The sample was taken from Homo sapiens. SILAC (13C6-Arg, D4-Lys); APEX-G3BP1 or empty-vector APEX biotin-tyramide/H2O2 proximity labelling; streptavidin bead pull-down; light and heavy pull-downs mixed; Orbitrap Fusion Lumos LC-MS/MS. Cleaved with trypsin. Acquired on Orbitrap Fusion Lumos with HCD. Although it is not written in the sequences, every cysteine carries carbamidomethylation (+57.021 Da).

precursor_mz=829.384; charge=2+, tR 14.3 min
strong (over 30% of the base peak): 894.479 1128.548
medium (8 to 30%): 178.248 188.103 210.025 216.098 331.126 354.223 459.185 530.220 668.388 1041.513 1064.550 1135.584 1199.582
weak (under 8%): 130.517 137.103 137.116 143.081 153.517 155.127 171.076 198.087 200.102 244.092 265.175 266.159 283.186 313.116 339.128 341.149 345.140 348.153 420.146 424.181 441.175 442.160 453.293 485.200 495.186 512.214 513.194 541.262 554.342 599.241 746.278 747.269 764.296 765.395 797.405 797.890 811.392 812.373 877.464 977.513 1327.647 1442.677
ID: NTDQASM[Oxidation]PENTVAQK[Label:13C(6)15N(2)]
Reliability: 99%
Modified residues: oxidation on M7 and a heavy SILAC label on K15 | Elemental formula: C59[13C]6H108N18[15N]2O28S | Calculated mass: 1656.7505 Da | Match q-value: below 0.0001 | Observed mass: 1656.753 Da | Order not fixed by the main ion series: N1-T2, P8-E9
Ions assigned: 894.479: y8; 1128.548: y10; 354.223: y3; 216.098: b2; 1199.582: y11; 1064.550: y10-CH4SO; 1041.513: y9; 1135.584: y11-CH4SO; 530.220: b5; 188.103: a2; 459.185: b4; 668.388: y6; 331.126: b3; 453.293: y4; 554.342: y5; 746.278: b7-H2O; 977.513: y9-CH4SO; 155.127: y1; 877.464: y8-NH3; 764.296: b7; 313.116: b3-H2O; 513.194: b5-NH3; 541.262: internal-PENTV; 283.186: y2; 265.175: y2-H2O; 512.214: b5-H2O; 442.160: b4-NH3; 200.102: internal-QA; 1442.677: y13; 244.092: internal-DQ; 441.175: b4-H2O; 1327.647: y12; 198.087: b2-H2O; 599.241: b6-H2O; 137.116: y1-H2O; 341.149: internal-PEN; 266.159: y2-NH3; 747.269: b7-NH3; 345.140: internal-TDQ